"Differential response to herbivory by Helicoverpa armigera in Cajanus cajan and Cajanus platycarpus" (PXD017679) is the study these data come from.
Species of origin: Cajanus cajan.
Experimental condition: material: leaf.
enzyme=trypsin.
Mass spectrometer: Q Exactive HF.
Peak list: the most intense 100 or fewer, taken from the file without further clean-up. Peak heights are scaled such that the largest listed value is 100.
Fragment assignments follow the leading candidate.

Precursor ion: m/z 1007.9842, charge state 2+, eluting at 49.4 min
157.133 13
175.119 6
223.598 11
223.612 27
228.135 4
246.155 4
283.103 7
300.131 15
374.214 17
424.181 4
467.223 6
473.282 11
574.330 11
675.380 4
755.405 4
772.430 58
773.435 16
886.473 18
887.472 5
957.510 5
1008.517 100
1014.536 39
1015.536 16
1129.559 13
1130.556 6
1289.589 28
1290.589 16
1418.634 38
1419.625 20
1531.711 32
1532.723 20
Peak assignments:
175.119  y1+
246.155  y2+
374.214  y3+
473.282  y4+
574.330  y5+
675.380  y6+
772.430  y7+
886.473  y8+
957.510  y9+
1014.536  y10+
1129.559  y11+
1289.589  y12+
1418.634  y13+
1531.711  y14+
755.405  y7-NH3+
467.223  b5-NH3+
157.133  a2+
228.135  int. IN
300.131  int. NGQ
773.435  y7+ iso1
887.472  y8+ iso1
1015.536  y10+ iso1
1130.556  y11+ iso1
1290.589  y12+ iso1
1532.723  y14+ iso1
Sequence: AINGQLEC(cam)DGANPTTVQAR [0.99]
Modifications: carbamidomethylation on C8 | Mass error: +0.0 ppm | Explained intensity: 70% | Organism: Cajanus cajan | Observed mass: 2013.954 Da | Stretches of unproven order: A1-Q5